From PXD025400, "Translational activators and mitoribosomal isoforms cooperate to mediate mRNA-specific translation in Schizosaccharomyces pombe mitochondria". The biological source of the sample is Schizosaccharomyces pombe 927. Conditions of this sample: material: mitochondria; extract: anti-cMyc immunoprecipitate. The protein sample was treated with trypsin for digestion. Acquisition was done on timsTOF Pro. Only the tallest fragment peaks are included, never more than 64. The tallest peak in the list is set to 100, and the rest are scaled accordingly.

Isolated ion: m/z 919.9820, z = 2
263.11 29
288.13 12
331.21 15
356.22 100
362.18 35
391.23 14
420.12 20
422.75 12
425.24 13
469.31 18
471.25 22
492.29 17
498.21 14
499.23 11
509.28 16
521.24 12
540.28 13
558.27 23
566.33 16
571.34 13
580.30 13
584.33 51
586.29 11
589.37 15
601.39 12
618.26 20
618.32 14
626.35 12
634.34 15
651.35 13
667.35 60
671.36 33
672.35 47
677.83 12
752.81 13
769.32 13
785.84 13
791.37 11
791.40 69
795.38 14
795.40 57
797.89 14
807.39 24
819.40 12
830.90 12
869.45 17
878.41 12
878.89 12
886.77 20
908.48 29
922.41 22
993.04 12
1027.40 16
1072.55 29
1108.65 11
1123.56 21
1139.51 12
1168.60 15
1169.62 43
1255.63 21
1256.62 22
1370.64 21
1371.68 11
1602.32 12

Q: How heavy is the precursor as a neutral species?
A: In daltons, 1837.949, from (m/z − 1.00728) × 2.

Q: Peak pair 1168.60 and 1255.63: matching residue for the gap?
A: The peaks are 87.03 apart, matching serine (S) with residue mass 87.03.

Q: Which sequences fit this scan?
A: LIEIDSPYIQSYLER
Match confidence: 99%

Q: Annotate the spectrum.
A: 356.22 (b3), 580.30 (y4), 584.33 (b5), 667.35 (y5), 671.36 (b6), 795.40 (y6), 797.89 (y13-H2O++), 908.48 (y7), 1168.60 (y9), 1255.63 (y10), 1370.64 (y11)

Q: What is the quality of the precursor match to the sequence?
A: The deviation from the calculated m/z of 919.9804 is +1.8 ppm.

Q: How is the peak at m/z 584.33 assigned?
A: The signal at m/z 584.33 is annotated b5: the first 5 residues (LIEID), charge 1+.

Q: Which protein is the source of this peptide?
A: Probable nucleoporin C890.06 (SPAC890.06, Q9URX8), residues 974 to 988.

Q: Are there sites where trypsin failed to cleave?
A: Count: 0.